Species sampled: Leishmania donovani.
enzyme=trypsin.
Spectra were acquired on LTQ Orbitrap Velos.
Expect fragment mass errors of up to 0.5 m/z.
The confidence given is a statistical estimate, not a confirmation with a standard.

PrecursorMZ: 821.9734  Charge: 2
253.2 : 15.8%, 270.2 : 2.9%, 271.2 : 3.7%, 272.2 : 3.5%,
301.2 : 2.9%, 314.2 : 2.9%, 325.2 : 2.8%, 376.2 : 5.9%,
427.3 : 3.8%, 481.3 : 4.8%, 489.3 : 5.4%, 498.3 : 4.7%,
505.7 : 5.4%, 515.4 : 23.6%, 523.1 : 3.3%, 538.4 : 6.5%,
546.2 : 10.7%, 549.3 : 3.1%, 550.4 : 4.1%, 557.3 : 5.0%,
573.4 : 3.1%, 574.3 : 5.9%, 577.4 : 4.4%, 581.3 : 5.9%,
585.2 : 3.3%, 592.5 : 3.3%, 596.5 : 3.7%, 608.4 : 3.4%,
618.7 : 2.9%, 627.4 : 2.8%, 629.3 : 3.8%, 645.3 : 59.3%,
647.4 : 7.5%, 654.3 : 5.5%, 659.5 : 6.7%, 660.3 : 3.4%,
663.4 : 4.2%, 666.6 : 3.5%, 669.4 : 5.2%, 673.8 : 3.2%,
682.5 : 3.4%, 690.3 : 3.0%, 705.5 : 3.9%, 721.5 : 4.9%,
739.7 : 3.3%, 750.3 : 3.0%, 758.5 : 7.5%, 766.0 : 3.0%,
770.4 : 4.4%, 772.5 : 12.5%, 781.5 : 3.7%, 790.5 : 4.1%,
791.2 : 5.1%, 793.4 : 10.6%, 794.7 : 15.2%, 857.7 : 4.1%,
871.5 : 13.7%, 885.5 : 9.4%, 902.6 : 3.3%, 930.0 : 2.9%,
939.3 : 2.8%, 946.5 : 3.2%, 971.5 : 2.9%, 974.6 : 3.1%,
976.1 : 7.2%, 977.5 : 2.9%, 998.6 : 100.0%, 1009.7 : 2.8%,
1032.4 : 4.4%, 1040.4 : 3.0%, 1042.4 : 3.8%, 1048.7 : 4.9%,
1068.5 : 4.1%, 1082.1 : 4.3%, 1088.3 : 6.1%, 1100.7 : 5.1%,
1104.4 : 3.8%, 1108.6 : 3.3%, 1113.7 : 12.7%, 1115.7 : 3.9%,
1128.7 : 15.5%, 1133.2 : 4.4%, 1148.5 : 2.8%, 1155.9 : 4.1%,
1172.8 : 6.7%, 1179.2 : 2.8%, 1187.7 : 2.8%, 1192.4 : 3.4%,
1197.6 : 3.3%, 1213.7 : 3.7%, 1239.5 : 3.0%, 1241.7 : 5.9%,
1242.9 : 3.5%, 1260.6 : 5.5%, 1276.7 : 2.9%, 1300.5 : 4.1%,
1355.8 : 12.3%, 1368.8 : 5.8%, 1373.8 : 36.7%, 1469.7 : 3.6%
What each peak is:
515.4,y_4
772.5,y_6 +QE
885.5,y_7 +I
998.6,y_8 +I
1113.7,y_9 +D
1276.7,y_10 +Y
1373.8,y_11 +P
645.3,b_5
758.5,b_6 +I
871.5,b_7 +I
1128.7,b_9 +QE
1241.7,b_10 +L
1355.8,b_11 +N
271.2,y_2-NH3
253.2,b_2-NH3
1100.7,a_9
1213.7,a_10
1242.9,b_10 isotope
Match: LRPYDIIQELNLR
Confidence: almost certain
Also possible: none found
Theoretical neutral mass: 1641.9202 Da
Precursor mass error: +7.3 ppm
Matched intensity: 49%
Bonds covered: 9 of 12